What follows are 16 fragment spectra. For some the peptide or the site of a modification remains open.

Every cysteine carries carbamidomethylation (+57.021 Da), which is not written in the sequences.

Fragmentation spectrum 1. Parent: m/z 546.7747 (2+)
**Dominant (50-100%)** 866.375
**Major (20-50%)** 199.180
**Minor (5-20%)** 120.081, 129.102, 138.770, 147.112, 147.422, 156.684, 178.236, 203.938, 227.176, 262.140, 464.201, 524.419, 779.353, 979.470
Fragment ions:
m/z 147.112: y1 +K
m/z 262.140: y2 +D
m/z 464.201: y4 +SN(deam)
m/z 779.353: y7 +DSI
m/z 866.375: y8 +S
m/z 979.470: y9 +L
m/z 227.176: b2 +LL
m/z 129.102: y1-18
m/z 199.180: a2
ID: LLSDSISN(deam)DK
Conf.: 0.98
Monoisotopic mass: 1091.5346 Da; Intensity explained: 78%

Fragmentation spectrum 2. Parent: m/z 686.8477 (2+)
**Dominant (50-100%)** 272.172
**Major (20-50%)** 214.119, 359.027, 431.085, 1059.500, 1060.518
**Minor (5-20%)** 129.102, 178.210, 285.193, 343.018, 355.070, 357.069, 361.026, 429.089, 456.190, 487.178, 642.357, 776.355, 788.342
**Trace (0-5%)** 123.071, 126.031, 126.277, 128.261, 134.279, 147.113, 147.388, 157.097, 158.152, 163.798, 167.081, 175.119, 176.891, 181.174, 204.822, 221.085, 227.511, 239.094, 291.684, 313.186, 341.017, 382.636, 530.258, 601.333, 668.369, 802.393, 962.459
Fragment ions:
m/z 175.119: y1 +R
m/z 272.172: y2 +P
m/z 776.355: y8
m/z 962.459: y10 +SV
m/z 1059.500: y11 +P
m/z 530.258: y11(2+)
m/z 157.097: b2 +GV
m/z 214.119: b3 +G
m/z 313.186: b4 +V
m/z 129.102: a2
m/z 285.193: a4
ID: GVGVPSVGSSSADPR isolated at M+1
Conf.: 0.99
Monoisotopic mass: 1370.6790 Da; Intensity explained: 46%; Species: Trichoplusia ni

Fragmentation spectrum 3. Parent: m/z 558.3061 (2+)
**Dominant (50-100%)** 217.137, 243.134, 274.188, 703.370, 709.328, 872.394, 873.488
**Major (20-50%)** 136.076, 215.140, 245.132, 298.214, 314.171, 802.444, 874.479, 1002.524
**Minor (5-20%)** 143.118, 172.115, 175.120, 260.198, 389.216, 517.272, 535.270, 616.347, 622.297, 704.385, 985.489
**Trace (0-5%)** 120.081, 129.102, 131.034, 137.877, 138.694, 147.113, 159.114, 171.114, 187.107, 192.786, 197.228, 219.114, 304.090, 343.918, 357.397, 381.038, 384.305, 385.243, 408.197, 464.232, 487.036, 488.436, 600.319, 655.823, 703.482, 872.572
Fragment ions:
m/z 175.120: y1 +R
m/z 274.188: y2 +V
m/z 389.216: y3 +N(deam)
m/z 517.272: y4 +Q
m/z 616.347: y5 +V
m/z 703.370: y6 +S
m/z 802.444: y7 +V
m/z 873.488: y8 +A
m/z 1002.524: y9 +E
m/z 243.134: b2 +IE
m/z 314.171: b3 +A
m/z 985.489: y9-17
m/z 215.140: a2
m/z 143.118: int(AV-28)
m/z 159.114: int(VS-28)
m/z 171.114: int(AV)
m/z 187.107: int(VS)
ID: IEAVSVQN(deam)VR
Conf.: 0.99
Monoisotopic mass: 1114.5982 Da; Intensity explained: 52%; Species: Trichoplusia ni

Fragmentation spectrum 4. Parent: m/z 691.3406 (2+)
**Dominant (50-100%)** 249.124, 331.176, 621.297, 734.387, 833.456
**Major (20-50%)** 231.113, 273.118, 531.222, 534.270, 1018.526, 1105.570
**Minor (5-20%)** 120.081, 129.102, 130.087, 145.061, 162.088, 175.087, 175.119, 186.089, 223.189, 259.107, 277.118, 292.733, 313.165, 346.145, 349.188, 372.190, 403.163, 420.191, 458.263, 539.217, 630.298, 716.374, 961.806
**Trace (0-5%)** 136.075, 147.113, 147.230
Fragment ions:
m/z 147.113: y1 +K
m/z 349.188: y2 +W(ox)
m/z 534.270: y4 +GQ
m/z 621.297: y5 +S
m/z 734.387: y6 +I
m/z 833.456: y7 +V
m/z 1018.526: y9 +GQ
m/z 1105.570: y10 +S
m/z 277.118: b2 +EF
m/z 129.102: y1-18
m/z 130.087: y1-17
m/z 331.176: y2-18
m/z 716.374: y6-18
m/z 259.107: b2-18
m/z 346.145: b3-18
m/z 403.163: b4-18
m/z 531.222: b5-18
m/z 630.298: b6-18
m/z 249.124: a2
m/z 145.061: int(SG)
m/z 186.089: int(GQ)
m/z 273.118: int(SGQ)
m/z 372.190: int(SGQV)
m/z 420.191: int(FSGQ)
m/z 120.081: F immonium
ID: EFSGQVISGQW(ox)K
Conf.: 0.90
Monoisotopic mass: 1380.6674 Da; Intensity explained: 87%

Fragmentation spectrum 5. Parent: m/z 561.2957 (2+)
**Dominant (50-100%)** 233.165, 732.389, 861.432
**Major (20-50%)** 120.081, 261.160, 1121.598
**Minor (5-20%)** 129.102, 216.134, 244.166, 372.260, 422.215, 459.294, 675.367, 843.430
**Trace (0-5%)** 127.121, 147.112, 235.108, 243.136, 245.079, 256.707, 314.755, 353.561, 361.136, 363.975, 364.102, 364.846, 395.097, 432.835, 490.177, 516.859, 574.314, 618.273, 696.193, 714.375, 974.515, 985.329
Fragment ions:
m/z 147.112: y1 +K
m/z 244.166: y2 +P
m/z 372.260: y3 +K
m/z 459.294: y4 +S
m/z 574.314: y5 +D
m/z 675.367: y6 +T
m/z 732.389: y7 +G
m/z 861.432: y8 +E
m/z 974.515: y9 +L
m/z 261.160: b2 +FL
m/z 129.102: y1-18
m/z 714.375: y7-18
m/z 422.215: y8-18(2+)
m/z 233.165: a2
m/z 216.134: int(SK)
m/z 243.136: int(LE)
m/z 361.136: int(GTDS)
m/z 120.081: F immonium
ID: FLEGTDSKPK
Conf.: 0.99
Monoisotopic mass: 1120.5764 Da; Intensity explained: 81%; Species: Trichoplusia ni

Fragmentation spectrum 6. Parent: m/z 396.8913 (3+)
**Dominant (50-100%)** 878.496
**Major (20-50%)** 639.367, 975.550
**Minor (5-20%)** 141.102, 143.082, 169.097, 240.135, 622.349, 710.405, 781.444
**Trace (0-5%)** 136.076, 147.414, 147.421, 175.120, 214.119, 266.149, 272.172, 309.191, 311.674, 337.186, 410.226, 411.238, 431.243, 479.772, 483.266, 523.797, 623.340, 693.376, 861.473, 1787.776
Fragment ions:
m/z 175.120: y1 +R
m/z 272.172: y2 +P
m/z 639.367: y6
m/z 710.405: y7 +A
m/z 781.444: y8 +A
m/z 878.496: y9 +P
m/z 975.550: y10 +P
m/z 523.797: y11(2+) +A
m/z 143.082: b2 +AA
m/z 214.119: b3 +A
m/z 622.349: y6-17
m/z 311.674: y6-17(2+)
m/z 693.376: y7-17
m/z 861.473: y9-17
m/z 431.243: y9-17(2+)
m/z 141.102: int(AP-28)
m/z 169.097: int(AP)
m/z 240.135: int(AAP)
m/z 266.149: int(APP)
m/z 337.186: int(AAPP)
ID: AAAPPAAPGGRPR
Conf.: 0.99
Monoisotopic mass: 1187.6523 Da; Intensity explained: 95%; Species: Trichoplusia ni; Specificity: one end was not made by the enzyme

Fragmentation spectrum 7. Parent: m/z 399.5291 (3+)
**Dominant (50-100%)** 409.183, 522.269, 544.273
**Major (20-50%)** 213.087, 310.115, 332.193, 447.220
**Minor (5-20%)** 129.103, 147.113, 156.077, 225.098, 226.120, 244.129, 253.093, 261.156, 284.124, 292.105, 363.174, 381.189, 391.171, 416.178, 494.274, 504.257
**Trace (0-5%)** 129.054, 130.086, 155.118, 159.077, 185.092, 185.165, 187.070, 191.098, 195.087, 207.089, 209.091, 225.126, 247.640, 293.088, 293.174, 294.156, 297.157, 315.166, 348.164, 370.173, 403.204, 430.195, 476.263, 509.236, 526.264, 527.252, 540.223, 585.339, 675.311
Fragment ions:
m/z 147.113: y1 +K
m/z 261.156: y2 +N
m/z 332.193: y3 +A
m/z 447.220: y4 +D
m/z 544.273: y5 +P
m/z 675.311: y6 +M
m/z 253.093: b2 +N(deam)H
m/z 310.115: b3 +G
m/z 409.183: b4 +V
m/z 522.269: b5 +I
m/z 129.103: y1-18
m/z 130.086: y1-17
m/z 244.129: y2-17
m/z 315.166: y3-17
m/z 430.195: y4-17
m/z 526.264: y5-18
m/z 292.105: b3-18
m/z 293.088: b3-17
m/z 391.171: b4-18
m/z 504.257: b5-18
m/z 225.098: a2
m/z 381.189: a4
m/z 494.274: a5
m/z 159.077: int(DA-28)
m/z 185.092: int(PD-28)
m/z 187.070: int(DA)
m/z 195.087: int(HG)
m/z 213.087: int(PD)
m/z 284.124: int(PDA)
m/z 294.156: int(HGV)
ID: N(deam)HGVIMPDANK
Conf.: 0.99
Monoisotopic mass: 1195.5656 Da; Intensity explained: 89%

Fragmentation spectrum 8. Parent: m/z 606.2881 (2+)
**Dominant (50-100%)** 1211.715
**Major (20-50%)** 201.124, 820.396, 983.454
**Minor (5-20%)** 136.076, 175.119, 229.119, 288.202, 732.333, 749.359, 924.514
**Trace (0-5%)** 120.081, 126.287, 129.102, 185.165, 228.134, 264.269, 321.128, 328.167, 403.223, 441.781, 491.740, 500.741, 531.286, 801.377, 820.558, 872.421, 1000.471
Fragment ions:
m/z 175.119: y1 +R
m/z 403.223: y3 +EV
m/z 531.286: y4 +Q
m/z 749.359: y5 +W(diox)
m/z 820.396: y6 +A
m/z 983.454: y7 +Y
m/z 229.119: b2 +DL
m/z 732.333: y5-17
m/z 201.124: a2
m/z 136.076: Y immonium
ID: DLYAW(diox)QEVR
Conf.: 0.90
Monoisotopic mass: 1210.5619 Da; Intensity explained: 45%; Species: Trichoplusia ni

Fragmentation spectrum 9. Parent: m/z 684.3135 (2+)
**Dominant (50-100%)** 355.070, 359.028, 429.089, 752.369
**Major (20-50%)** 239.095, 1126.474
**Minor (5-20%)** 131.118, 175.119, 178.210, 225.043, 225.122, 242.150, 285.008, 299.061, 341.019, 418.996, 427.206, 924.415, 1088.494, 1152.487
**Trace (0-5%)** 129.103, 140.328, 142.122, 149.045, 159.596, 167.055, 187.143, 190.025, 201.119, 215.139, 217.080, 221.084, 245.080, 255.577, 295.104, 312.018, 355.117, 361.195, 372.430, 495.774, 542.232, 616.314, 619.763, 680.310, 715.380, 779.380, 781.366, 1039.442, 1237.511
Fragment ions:
m/z 175.119: y1 +R
m/z 427.206: y3 +HD
m/z 542.232: y4 +D
m/z 752.369: y6 +PI
m/z 924.415: y8 +GD
m/z 1039.442: y9 +D
m/z 1126.474: y10 +S
m/z 242.150: b2 +IQ
m/z 1237.511: y11-17
m/z 225.122: b2-17
ID: IQSDGDPIDHDR
Conf.: 0.99
Monoisotopic mass: 1366.6113 Da; Intensity explained: 26%; Specificity: one end was not made by the enzyme

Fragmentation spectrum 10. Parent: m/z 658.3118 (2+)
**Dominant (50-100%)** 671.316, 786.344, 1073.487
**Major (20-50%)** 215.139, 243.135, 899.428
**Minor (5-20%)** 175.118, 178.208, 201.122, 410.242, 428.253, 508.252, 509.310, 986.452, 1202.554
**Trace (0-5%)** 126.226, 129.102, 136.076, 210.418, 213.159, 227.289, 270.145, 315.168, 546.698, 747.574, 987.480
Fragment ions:
m/z 175.118: y1 +R
m/z 508.252: y4 +GFE
m/z 671.316: y5 +Y
m/z 786.344: y6 +N(deam)
m/z 899.428: y7 +L
m/z 986.452: y8 +S
m/z 1073.487: y9 +S
m/z 243.135: b2 +LE
m/z 215.139: a2
m/z 201.122: int(SL)
m/z 136.076: Y immonium
ID: LESSLN(deam)YGFER
Conf.: 0.99
Monoisotopic mass: 1314.6092 Da; Intensity explained: 85%

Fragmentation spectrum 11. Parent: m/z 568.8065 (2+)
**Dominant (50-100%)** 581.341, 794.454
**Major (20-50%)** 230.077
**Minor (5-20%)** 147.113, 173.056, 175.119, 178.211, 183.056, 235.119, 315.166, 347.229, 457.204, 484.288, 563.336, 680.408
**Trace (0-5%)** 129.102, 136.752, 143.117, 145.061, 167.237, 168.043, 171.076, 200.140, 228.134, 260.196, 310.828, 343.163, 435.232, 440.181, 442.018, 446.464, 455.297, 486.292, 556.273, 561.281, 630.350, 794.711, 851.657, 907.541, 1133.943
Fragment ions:
m/z 147.113: y1 +K
m/z 260.196: y2 +I
m/z 347.229: y3 +S
m/z 484.288: y4 +H
m/z 581.341: y5 +P
m/z 680.408: y6 +V
m/z 794.454: y7 +N
m/z 907.541: y8 +L
m/z 173.056: b2 +DG
m/z 230.077: b3 +G
m/z 343.163: b4 +L
m/z 457.204: b5 +N
m/z 556.273: b6 +V
m/z 129.102: y1-18
m/z 563.336: y5-18
m/z 440.181: b5-17
m/z 145.061: a2
m/z 315.166: a4
m/z 200.140: int(LN-28)
m/z 228.134: int(LN)
m/z 235.119: int(PH)
m/z 435.232: int(PHSI)
ID: DGGLNVPHSIK
Conf.: 0.99
Monoisotopic mass: 1135.5986 Da; Intensity explained: 84%; Specificity: one end was not made by the enzyme

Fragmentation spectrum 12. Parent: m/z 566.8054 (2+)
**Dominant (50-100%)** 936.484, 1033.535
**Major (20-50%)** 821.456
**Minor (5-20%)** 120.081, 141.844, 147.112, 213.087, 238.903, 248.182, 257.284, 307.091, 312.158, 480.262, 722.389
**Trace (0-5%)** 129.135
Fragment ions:
m/z 147.112: y1 +K
m/z 480.262: y3 +WF
m/z 722.389: y5 +LE
m/z 821.456: y6 +V
m/z 936.484: y7 +D
m/z 1033.535: y8 +P
m/z 312.158: b3 +VPD
m/z 213.087: int(PD)
m/z 120.081: F immonium
ID: VPDVLEWFK
Conf.: 0.99
Monoisotopic mass: 1131.5964 Da; Intensity explained: 85%; Species: Trichoplusia ni; Specificity: one end was not made by the enzyme

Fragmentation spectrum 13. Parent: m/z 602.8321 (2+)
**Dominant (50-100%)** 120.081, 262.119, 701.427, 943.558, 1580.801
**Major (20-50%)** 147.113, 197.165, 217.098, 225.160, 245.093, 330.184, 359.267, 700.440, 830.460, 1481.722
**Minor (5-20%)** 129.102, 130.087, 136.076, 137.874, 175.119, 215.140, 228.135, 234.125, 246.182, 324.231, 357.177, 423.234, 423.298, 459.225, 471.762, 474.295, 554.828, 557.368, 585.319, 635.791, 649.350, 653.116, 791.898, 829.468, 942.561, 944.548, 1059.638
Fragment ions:
m/z 147.113: y1 +K
m/z 246.182: y2 +V
m/z 359.267: y3 +L
m/z 474.295: y4 +N(deam)
m/z 701.427: y6 +VQ
m/z 830.460: y7 +E
m/z 943.558: y8 +L
m/z 262.119: b2 +FN
m/z 129.102: y1-18
m/z 130.087: y1-17
m/z 585.319: y5-17
m/z 245.093: b2-17
m/z 234.125: a2
m/z 228.135: int(NL)
m/z 357.177: int(NLE)
m/z 120.081: F immonium
ID: FNLEVQN(deam)LVK
Conf.: 0.99
Monoisotopic mass: 1203.6499 Da; Intensity explained: 56%; Species: Trichoplusia ni

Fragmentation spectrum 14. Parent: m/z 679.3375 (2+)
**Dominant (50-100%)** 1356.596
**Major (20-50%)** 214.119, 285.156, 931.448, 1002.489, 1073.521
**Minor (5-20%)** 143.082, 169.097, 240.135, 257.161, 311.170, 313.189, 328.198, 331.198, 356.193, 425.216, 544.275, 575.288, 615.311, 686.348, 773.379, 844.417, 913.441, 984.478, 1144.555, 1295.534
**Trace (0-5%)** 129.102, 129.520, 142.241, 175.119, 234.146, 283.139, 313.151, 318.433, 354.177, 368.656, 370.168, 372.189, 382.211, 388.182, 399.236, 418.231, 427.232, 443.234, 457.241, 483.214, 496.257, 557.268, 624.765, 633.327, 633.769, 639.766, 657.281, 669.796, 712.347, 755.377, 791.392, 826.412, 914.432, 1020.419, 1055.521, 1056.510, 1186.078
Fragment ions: -
ID: unknown

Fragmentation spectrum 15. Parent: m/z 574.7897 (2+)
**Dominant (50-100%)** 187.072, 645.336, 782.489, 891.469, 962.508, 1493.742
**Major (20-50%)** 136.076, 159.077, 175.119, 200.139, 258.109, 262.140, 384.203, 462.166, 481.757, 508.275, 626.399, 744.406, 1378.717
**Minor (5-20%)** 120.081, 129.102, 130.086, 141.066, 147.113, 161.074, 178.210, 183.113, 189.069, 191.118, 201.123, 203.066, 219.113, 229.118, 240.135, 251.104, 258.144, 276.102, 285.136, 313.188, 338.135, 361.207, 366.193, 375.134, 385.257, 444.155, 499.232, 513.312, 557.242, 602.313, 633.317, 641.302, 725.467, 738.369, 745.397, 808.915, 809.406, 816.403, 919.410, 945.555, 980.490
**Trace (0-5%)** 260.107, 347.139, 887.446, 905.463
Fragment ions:
m/z 147.113: y1 +K
m/z 262.140: y2 +D
m/z 361.207: y3 +V
m/z 508.275: y4 +F
m/z 645.336: y5 +H
m/z 744.406: y6 +V
m/z 891.469: y7 +F
m/z 962.508: y8 +A
m/z 481.757: y8(2+)
m/z 187.072: b2 +GE
m/z 258.109: b3 +A
m/z 641.302: b6 +FVH
m/z 887.446: b8 +FV
m/z 129.102: y1-18
m/z 130.086: y1-17
m/z 159.077: a2
m/z 384.203: int(FVH)
m/z 499.232: int(HFVD)
m/z 120.081: F immonium
ID: GEAFVHFVDK
Conf.: 0.99
Monoisotopic mass: 1147.5662 Da; Intensity explained: 42%; Specificity: one end was not made by the enzyme

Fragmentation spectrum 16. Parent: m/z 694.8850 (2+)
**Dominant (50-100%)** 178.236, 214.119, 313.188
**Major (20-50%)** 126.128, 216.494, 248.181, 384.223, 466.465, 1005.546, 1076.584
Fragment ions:
m/z 1005.546: y9
m/z 1076.584: y10 +A
m/z 214.119: b2 +(carb)-GI
m/z 313.188: b3 +V
m/z 384.223: b4 +A
ID: (carb)-GIVASSLEDLLTK
Conf.: 0.40

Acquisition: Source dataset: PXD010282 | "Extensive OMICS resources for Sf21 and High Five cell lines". Species listed for the study: Spodoptera frugiperda and Trichoplusia ni. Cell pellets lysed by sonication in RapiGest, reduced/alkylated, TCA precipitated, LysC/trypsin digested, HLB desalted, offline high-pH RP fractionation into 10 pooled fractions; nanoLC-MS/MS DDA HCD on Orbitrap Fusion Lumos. The enzyme used for digestion was trypsin. Fragment peaks have been charge-reduced to 1+ wherever their charge could be determined.